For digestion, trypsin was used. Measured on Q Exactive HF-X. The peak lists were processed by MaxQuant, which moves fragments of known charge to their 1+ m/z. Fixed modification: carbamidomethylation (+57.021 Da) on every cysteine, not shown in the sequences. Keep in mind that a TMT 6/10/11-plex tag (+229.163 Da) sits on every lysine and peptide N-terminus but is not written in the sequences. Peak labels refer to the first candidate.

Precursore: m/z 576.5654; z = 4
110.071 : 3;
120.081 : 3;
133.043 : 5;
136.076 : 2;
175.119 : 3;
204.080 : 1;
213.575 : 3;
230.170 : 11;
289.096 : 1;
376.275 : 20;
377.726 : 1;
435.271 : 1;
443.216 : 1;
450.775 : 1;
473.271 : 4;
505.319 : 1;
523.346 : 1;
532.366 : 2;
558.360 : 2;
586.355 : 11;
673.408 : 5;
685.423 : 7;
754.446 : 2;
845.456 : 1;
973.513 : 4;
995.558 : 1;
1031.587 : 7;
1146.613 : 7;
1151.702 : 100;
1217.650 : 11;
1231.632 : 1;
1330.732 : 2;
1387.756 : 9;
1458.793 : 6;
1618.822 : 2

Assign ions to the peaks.
376.275 y(1) +K | 505.319 y(2) +E | 673.408 y(4) +PA | 450.775 y(6)++ +AR | 1031.587 y(7) +M | 1146.613 y(8) +D | 1217.650 y(9) +A | 1330.732 y(10) +L | 1387.756 y(11) +G | 1458.793 y(12) +A | 1618.822 y(13) +C | 473.271 b(2) +WG | 586.355 b(3) +L | 685.423 b(4) +V | 845.456 b(5) +C | 973.513 b(7) +AG | 558.360 a(3) | 289.096 int(CAG) | 133.043 immonium C(cam) | 230.170 cleaved tag

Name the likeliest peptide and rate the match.
WGLVCAGLADMARPAEK (0.99)

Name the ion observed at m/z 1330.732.
At m/z 1330.732: y(10), corresponding to the last 10 residues (LADMARPAEK), charge 1+.

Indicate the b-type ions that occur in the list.
b2, b3, b4, b5 and b7.